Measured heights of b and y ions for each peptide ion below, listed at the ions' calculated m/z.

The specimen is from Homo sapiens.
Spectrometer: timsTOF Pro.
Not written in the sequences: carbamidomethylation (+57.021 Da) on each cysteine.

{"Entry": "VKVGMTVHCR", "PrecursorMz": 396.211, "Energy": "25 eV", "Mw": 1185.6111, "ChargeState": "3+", "msms": [[335.150, 73.8, "y2"], [384.261, 100.0, "b4"], [472.209, 55.3, "y3"], [544.279, 88.3, "y9++"], [571.277, 44.7, "y4"], [672.325, 65.0, "y5"], [860.387, 82.5, "y7"], [959.455, 39.8, "y8"]]}

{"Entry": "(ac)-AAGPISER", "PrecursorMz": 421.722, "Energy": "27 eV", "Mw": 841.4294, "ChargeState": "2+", "msms": [[242.114, 40.9, "b3"], [304.162, 38.7, "y2"], [391.194, 95.3, "y3"], [504.278, 43.4, "y4"], [601.330, 75.8, "y5"], [658.352, 100.0, "y6"], [729.389, 45.9, "y7"]]}

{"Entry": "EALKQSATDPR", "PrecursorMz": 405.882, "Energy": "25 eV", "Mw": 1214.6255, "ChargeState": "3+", "msms": [[272.172, 100.0, "y2"], [280.145, 34.7, "y5++"], [387.199, 30.6, "y3"], [415.224, 57.3, "b8++"], [488.246, 20.6, "y4"], [508.280, 25.0, "y9++"], [559.283, 17.7, "y5"], [646.315, 49.6, "y6"], [728.394, 3.6, "b7"], [774.374, 28.2, "y7"]]}

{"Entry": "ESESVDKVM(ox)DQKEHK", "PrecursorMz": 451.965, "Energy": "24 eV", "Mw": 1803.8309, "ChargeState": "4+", "msms": [[515.753, 63.3, "y8++"], [579.800, 100.0, "y9++"], [637.314, 38.8, "y10++"], [669.368, 50.3, "y5"], [784.395, 46.0, "y6"], [838.401, 32.4, "y14++"], [931.430, 18.0, "y7"]]}

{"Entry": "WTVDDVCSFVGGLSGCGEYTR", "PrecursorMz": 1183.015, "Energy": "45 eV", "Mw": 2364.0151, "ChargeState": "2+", "msms": [[288.134, 86.0, "b2"], [439.230, 21.1, "y3"], [568.273, 100.0, "y4"], [625.294, 54.4, "y5"], [929.378, 57.9, "y8"], [1099.484, 39.5, "y10"], [1156.505, 30.7, "y11"], [1209.525, 69.3, "b10"], [1255.574, 46.5, "y12"], [1436.651, 46.5, "b13"]]}

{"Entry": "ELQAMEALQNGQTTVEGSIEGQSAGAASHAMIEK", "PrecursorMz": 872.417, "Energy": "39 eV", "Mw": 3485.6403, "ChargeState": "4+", "msms": [[276.155, 36.9, "y2"], [371.193, 30.7, "b3"], [442.230, 28.7, "b4"], [479.245, 41.8, "y9++"], [520.280, 41.8, "y4"], [543.274, 37.3, "y11++"], [573.270, 48.8, "b5"], [586.790, 30.3, "y12++"], [591.317, 100.0, "y5"], [650.819, 24.2, "y13++"], [679.330, 42.6, "y14++"], [702.313, 16.8, "b6"], [728.376, 10.7, "y6"], [743.851, 48.8, "y15++"], [773.350, 48.8, "b7"], [800.393, 34.0, "y16++"], [815.408, 14.8, "y7"], [843.909, 23.8, "y17++"], [872.420, 32.0, "y18++"], [886.434, 18.4, "b8"], [886.445, 27.1, "y8"], [936.941, 63.5, "y19++"], [986.476, 13.5, "y20++"], [1014.492, 28.3, "b9"], [1014.504, 22.9, "y10"], [1037.000, 30.3, "y21++"], [1085.541, 9.0, "y11"], [1087.523, 13.9, "y22++"], [1151.553, 30.7, "y23++"], [1172.573, 13.9, "y12"], [1237.085, 34.0, "y25++"], [1313.615, 25.4, "b12"], [1357.653, 5.7, "y14"], [1357.656, 3.7, "y27++"], [1486.695, 9.0, "y15"]]}

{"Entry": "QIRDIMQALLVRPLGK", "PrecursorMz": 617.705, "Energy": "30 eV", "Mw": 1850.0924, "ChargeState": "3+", "msms": [[317.218, 22.4, "y3"], [398.251, 55.2, "b3"], [414.271, 19.7, "y4"], [443.234, 75.3, "b7++"], [448.308, 31.4, "y8++"], [478.753, 44.8, "b8++"], [483.827, 34.1, "y9++"], [513.278, 30.5, "b4"], [535.295, 54.2, "b9++"], [547.856, 26.0, "y10++"], [570.372, 19.7, "y5"], [626.362, 48.0, "b5"], [669.441, 100.0, "y6"], [719.422, 39.9, "b12++"], [757.403, 49.3, "b6"], [782.525, 89.7, "y7"], [824.490, 37.2, "b14++"], [853.001, 35.4, "b15++"], [862.024, 30.9, "y15++"], [885.461, 8.5, "b7"], [895.609, 26.0, "y8"], [956.498, 28.7, "b8"], [966.646, 20.6, "y9"], [1094.704, 4.0, "y10"]]}

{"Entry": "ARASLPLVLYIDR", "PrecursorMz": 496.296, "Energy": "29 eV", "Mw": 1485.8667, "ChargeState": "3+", "msms": [[403.230, 41.5, "y3"], [499.299, 41.5, "b5"], [566.293, 76.8, "y4"], [679.377, 100.0, "y5"], [709.436, 82.9, "b7"], [778.446, 43.9, "y6"], [808.504, 61.0, "b8"]]}

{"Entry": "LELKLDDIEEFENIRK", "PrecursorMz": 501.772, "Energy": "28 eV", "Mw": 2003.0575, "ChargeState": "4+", "msms": [[243.134, 100.0, "b2"], [403.730, 68.8, "y6++"], [468.251, 93.0, "y7++"], [484.313, 46.5, "b4"], [530.341, 47.8, "y4"], [535.292, 82.2, "b9++"], [646.828, 49.7, "y10++"], [659.383, 68.2, "y5"], [704.341, 60.5, "y11++"], [760.883, 49.0, "y12++"], [806.452, 62.4, "y6"], [827.451, 20.4, "b7"], [935.495, 35.0, "y7"]]}

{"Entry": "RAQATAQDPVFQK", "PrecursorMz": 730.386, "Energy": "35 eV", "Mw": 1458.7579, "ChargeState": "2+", "msms": [[356.204, 89.0, "b3"], [422.240, 96.3, "y3"], [427.241, 73.2, "b4"], [599.326, 54.9, "b6"], [618.361, 100.0, "y5"], [842.411, 26.8, "b8"], [1038.533, 98.8, "b10"]]}

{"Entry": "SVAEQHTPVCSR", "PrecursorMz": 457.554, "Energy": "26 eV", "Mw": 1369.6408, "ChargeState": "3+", "msms": [[258.145, 9.5, "b3"], [422.182, 47.6, "y3"], [428.708, 36.2, "y7++"], [475.241, 11.9, "b9++"], [492.738, 35.2, "y8++"], [521.250, 60.9, "y4"], [557.259, 32.4, "y9++"], [592.777, 69.5, "y10++"], [618.303, 100.0, "y5"], [719.350, 11.4, "y6"], [856.409, 15.2, "y7"]]}

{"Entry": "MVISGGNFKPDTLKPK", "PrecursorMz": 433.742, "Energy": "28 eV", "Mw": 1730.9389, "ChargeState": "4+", "msms": [[244.166, 46.6, "y2"], [372.261, 53.4, "y3"], [399.740, 100.0, "y7++"], [586.392, 27.0, "y5"], [651.364, 28.8, "y12++"], [659.318, 47.2, "b7"], [694.880, 36.8, "y13++"], [701.419, 12.3, "y6"], [798.472, 27.6, "y7"]]}

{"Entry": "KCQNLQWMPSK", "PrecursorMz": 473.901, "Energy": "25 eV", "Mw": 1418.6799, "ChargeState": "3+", "msms": [[266.121, 9.1, "b4++"], [289.133, 26.3, "b2"], [331.198, 75.8, "y3"], [462.238, 73.7, "y4"], [531.234, 100.0, "b4"], [644.318, 91.9, "b5"], [648.317, 23.2, "y5"], [772.377, 67.7, "b6"], [776.376, 81.8, "y6"]]}

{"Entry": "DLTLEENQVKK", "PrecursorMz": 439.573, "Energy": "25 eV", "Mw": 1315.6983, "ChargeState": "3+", "msms": [[330.166, 83.1, "b3"], [373.214, 75.9, "y6++"], [374.276, 51.8, "y3"], [437.735, 100.0, "y7++"], [443.250, 19.6, "b4"], [494.277, 76.8, "y8++"], [502.335, 41.1, "y4"], [616.378, 26.8, "y5"], [745.420, 77.7, "y6"], [874.463, 99.1, "y7"], [943.437, 91.9, "b8"]]}